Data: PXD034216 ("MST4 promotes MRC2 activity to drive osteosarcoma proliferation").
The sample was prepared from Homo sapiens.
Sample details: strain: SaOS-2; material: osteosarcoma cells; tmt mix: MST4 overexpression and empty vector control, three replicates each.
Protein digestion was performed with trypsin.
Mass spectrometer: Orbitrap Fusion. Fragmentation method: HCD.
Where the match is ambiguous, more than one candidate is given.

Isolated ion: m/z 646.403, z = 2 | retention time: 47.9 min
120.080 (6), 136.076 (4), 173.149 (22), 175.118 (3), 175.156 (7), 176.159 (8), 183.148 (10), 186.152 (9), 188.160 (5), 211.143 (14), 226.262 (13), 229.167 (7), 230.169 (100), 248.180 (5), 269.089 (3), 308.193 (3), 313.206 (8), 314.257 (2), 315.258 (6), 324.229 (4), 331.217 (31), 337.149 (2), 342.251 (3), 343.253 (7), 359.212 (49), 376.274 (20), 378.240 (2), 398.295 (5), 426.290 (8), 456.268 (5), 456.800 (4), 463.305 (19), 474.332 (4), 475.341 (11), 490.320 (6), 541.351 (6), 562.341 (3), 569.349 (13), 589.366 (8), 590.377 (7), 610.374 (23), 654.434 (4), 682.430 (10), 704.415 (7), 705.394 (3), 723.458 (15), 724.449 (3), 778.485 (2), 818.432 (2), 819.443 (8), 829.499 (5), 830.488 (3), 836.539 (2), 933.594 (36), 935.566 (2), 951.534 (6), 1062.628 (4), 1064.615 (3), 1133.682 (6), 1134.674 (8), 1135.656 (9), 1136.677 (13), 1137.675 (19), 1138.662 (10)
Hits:
  [TMT6plex]-EPIIFSK[TMT6plex]: 99%
Mods: a TMT 6/10/11-plex tag on the N-terminus and a TMT 6/10/11-plex tag on K7
Theoretical neutral mass: 1290.7953 Da
Intensity explained: 53%
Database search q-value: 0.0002
Measured neutral mass: 1290.791 Da
Stretches of unproven order: none
Peak assignments:
- intact tag, 230.169
- b1, 359.212
- y6, 933.594
- a1, 331.217
- y3, 610.374
- y1, 376.274
- y2, 463.305
- y4, 723.458
- b3, 569.349
- b4, 682.430
- F immonium, 120.080
- a3, 541.351
- b2, 456.268
- b5, 829.499
- PII internal, 324.229
- a4, 654.434
- y5, 836.539